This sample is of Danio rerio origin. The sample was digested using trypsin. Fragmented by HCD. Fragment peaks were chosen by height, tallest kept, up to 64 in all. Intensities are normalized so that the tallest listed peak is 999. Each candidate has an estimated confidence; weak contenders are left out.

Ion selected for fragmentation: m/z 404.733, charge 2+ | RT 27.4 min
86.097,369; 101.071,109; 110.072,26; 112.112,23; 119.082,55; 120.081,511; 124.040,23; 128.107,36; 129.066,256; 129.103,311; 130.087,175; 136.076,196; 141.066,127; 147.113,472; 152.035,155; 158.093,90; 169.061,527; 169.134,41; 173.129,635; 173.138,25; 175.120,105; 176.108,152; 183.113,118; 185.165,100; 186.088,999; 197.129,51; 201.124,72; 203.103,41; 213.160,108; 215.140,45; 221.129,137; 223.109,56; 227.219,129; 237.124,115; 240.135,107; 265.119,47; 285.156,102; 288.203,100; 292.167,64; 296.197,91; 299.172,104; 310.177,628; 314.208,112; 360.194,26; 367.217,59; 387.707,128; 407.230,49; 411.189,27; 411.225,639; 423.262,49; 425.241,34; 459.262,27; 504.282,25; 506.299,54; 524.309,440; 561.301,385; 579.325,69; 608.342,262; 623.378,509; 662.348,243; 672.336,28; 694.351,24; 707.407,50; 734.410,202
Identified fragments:
147.113,y1
310.177,y2
411.225,y3
524.309,y4
623.378,y5
186.088,b2
285.156,b3
662.348,b6
129.103,y1-H2O
130.087,y1-NH3
292.167,y2-H2O
506.299,y4-H2O
734.410,y6-NH3
367.217,y6-H2O++
169.061,b2-NH3
158.093,a2
185.165,VI-CO internal
197.129,IT-H2O internal
213.160,VI internal
215.140,IT internal
237.124,TY-CO internal
265.119,TY internal
296.197,VIT-H2O internal
314.208,VIT internal
86.097,Imm-L/I
101.071,Imm-Q
136.076,Imm-Y
Best hit: GQVITYK (prob. 0.95)
Chemical formula: C37H61N9O11
Monoisotopic mass: 807.4491 Da
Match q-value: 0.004
Protein match: Succinate dehydrogenase [ubiquinone] flavoprotein subunit, mitochondrial (sdha, Q7ZVF3)
Residues: 416-422
Taxon: Danio rerio
Order taken from the database: G1-Q2